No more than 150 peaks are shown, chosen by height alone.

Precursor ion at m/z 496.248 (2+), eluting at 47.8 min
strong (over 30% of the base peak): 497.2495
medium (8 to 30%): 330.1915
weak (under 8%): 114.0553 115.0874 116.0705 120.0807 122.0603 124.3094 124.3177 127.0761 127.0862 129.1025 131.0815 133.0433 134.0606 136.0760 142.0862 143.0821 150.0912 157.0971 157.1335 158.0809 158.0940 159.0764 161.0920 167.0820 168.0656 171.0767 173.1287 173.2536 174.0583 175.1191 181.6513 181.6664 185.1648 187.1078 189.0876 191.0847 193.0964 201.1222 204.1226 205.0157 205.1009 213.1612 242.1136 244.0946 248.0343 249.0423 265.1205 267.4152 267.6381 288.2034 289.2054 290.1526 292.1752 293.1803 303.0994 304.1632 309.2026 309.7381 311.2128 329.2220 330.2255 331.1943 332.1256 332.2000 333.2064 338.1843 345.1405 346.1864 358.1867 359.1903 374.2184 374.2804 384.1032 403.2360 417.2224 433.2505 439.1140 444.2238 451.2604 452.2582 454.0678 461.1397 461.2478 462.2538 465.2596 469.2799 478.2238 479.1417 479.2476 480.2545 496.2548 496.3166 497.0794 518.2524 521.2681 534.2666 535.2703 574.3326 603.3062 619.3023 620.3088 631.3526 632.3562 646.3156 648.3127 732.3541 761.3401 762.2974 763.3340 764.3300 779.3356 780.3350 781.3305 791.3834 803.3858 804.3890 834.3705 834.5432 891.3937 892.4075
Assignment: VLC[+57.0215]TDDLR
Assignment confidence: highly likely
Other possibilities: none
Modified residues: carbamidomethylation on C3
Chemical formula: C40H70N12O15S
Intensity explained: 7%
Bond coverage: 7 of 7
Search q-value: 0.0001
From protein: Probable cation-transporting ATPase I (ctpH, P96271)
Order not fixed by the main ion series: none
Assignments:
133.0433	immonium C(cam)
158.0940	y1-NH3
175.1191	y1
185.1648	a2
213.1612	b2
288.2034	y2
289.2054	y2 isotope
403.2360	y3
518.2524	y4
619.3023	y5
620.3088	y5 isotope
761.3401	y6-H2O
762.2974	y6-NH3
779.3356	y6
780.3350	y6 isotope
892.4075	y7
Probably mixed in: TGADNPFDR [z=2] - b2 159.0764, b4 345.1405, y4 534.2666, y5 648.3127, y6 763.3340, y7 834.3705, y8 891.3937

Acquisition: Species of origin: Mycobacterium tuberculosis H37Rv. Digested with trypsin. Spectra were acquired on Orbitrap Eclipse.